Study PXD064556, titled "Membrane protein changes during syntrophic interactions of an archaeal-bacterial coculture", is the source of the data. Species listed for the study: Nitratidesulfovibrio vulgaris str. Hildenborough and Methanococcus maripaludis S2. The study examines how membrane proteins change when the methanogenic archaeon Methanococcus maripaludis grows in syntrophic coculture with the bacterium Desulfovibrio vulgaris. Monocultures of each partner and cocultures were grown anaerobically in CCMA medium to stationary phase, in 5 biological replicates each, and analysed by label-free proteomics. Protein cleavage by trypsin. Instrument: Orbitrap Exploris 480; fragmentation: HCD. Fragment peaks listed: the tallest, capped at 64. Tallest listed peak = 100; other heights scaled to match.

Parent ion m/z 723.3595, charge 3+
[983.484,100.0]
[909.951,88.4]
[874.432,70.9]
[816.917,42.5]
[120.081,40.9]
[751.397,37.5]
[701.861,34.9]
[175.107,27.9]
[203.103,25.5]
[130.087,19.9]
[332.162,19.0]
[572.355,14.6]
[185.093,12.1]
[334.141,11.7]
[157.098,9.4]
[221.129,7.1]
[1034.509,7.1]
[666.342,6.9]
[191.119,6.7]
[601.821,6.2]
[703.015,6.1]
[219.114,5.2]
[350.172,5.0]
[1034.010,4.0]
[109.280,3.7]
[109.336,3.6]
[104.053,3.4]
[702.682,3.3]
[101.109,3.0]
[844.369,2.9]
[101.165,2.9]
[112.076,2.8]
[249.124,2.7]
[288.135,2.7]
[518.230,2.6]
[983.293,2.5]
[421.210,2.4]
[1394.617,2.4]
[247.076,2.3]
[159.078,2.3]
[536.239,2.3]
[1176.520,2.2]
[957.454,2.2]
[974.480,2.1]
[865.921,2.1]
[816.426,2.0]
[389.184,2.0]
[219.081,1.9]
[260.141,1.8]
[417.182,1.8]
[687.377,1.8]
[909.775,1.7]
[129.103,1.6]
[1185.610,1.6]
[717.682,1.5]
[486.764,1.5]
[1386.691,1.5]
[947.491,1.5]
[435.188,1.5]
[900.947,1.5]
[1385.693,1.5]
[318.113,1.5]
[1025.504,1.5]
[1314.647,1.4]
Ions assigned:
- y17++, 983.48
- y16++, 909.95
- y15++, 874.43
- y14++, 816.92
- Imm-F, 120.08
- y13++, 751.40
- y12++, 701.86
- a2, 175.11
- b2, 203.10
- b3-H2O, 332.16
- y5, 572.36
- b2-H2O, 185.09
- int(FAD), 334.14
- int(TF-CO), 221.13
- y18++ isotope, 1034.51
- y11++, 666.34
- int(FA-CO), 191.12
- y10++, 601.82
- int(FA), 219.11
- b3, 350.17
- y18++, 1034.01
- Imm-M, 104.05
- int(TF), 249.12
- b5-H2O, 518.23
- b4, 421.21
- int(DM), 247.08
- b5, 536.24
- y17-H2O++, 974.48
- y15-NH3++, 865.92
- y7, 816.43
- int(DM-CO), 219.08
- int(ADMV), 417.18
- y6, 687.38
- y10-NH3, 1185.61
- parent-NH3+++, 717.68
- y8++, 486.76
- y12-NH3 isotope, 1386.69
- int(TFAD), 435.19
- y16-H2O++, 900.95
- y12-NH3, 1385.69
- int(ADM), 318.11
- y18-NH3++, 1025.50
- y11-NH3, 1314.65
Proposed sequence: TTFADMVAEMVREDVNLAR
Confidence: 0.99
Elemental formula: C91H150N26O31S2 | Precursor error: +7.6 ppm | Explained intensity: 88% | Taxon: Nitratidesulfovibrio vulgaris | Precursor neutral mass: 2167.057 Da